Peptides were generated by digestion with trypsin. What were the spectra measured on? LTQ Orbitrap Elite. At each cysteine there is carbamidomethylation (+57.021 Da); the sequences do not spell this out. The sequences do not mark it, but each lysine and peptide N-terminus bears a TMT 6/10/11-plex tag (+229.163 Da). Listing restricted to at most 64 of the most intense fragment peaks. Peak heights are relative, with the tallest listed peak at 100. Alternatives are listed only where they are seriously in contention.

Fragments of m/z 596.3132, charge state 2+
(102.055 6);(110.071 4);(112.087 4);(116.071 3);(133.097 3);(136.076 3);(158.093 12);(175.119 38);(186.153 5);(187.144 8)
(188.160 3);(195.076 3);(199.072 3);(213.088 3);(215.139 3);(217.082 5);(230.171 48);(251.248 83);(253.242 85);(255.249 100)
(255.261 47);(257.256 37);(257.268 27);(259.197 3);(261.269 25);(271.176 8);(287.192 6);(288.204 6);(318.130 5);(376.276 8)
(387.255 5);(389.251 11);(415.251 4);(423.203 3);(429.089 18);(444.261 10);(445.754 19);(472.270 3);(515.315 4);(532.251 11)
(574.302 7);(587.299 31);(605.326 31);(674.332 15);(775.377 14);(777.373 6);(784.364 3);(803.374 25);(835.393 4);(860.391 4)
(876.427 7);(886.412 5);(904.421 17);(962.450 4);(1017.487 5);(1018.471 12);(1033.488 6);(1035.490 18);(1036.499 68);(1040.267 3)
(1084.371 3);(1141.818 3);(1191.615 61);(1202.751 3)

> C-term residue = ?
That is arginine (R).

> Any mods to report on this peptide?
None to report.

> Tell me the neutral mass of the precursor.
(m/z − 1.00728) × 2 = 1190.612 Da.

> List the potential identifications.
GQGDSETLR (confidence 0.99)

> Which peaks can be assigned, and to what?
  175.119 y1
  288.204 y2
  389.251 y3
  605.326 y5
  777.373 y7
  287.192 b1
  415.251 b2
  472.270 b3
  587.299 b4
  674.332 b5
  803.374 b6
  904.421 b7
  158.093 y1-NH3
  271.176 y2-NH3
  886.412 b7-H2O
  259.197 a1
  387.255 a2
  775.377 a6
  876.427 a7
  1191.615 precursor
  318.130 internal-SET
  102.055 Imm-E
  112.087 Imm-R-NH3
  230.171 whole tag

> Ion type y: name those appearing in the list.
y1, y2, y3, y5 and y7.

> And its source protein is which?
Alpha-mannosidase (A0A3Q2E2J6), residues 368 to 376.

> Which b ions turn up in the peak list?
b1, b2, b3, b4, b5, b6 and b7.

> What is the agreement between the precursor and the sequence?
Theory gives m/z 596.3120; the error is then +2.0 ppm.